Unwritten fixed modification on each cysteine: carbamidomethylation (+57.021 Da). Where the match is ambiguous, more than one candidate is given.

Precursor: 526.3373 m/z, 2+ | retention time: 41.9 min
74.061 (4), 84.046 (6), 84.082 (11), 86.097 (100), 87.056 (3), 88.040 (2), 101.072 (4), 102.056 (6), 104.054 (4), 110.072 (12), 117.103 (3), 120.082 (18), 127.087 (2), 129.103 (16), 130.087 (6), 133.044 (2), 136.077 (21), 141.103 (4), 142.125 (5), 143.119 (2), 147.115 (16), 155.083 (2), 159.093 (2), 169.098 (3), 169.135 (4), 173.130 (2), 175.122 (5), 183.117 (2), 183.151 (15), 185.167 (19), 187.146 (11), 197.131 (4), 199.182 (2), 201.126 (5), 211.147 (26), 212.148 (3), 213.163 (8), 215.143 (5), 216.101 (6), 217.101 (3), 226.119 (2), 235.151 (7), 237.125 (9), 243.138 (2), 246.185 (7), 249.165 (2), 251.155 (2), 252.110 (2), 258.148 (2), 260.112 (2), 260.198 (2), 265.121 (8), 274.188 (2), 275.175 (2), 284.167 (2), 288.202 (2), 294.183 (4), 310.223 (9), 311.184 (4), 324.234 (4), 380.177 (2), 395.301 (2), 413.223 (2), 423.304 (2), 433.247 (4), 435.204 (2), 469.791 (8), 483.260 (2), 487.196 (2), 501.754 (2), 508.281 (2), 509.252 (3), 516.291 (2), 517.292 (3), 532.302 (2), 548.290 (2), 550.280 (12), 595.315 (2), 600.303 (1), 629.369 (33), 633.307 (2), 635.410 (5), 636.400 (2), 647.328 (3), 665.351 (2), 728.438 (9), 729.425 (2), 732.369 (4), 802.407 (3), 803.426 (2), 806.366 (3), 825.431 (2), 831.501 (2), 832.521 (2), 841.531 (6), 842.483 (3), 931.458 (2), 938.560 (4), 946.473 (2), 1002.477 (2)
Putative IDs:
#1 IPLVPVSAQK 0.99
Modifications: none | Error: +15.5 ppm | Share of listed intensity explained: 46% | Bonds covered: 7 of 9 | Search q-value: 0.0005 | Taxon: Homo sapiens | Precursor neutral mass: 1050.660 Da
Fragment matches: 147.115 -> y1; 275.175 -> y2; 433.247 -> y4; 629.369 -> y6; 728.438 -> y7; 841.531 -> y8; 469.791 -> y9²⁺; 211.147 -> b2; 324.234 -> b3; 423.304 -> b4; 129.103 -> y1-H2O; 130.087 -> y1-NH3; 258.148 -> y2-NH3; 183.151 -> a2; 483.260 -> PVSAQ internal; 84.046 -> Q-NH3 immonium; 84.082 -> K-NH3 immonium; 86.097 -> L/I immonium; 101.072 -> Q immonium

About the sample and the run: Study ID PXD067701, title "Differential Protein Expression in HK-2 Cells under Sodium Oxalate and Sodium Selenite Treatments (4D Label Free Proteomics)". Sampled organism(s): Homo sapiens. The sample: strain: HK-2; material: cells. enzyme=trypsin. The fragmentation method was HCD, and the measurements were made on Q Exactive.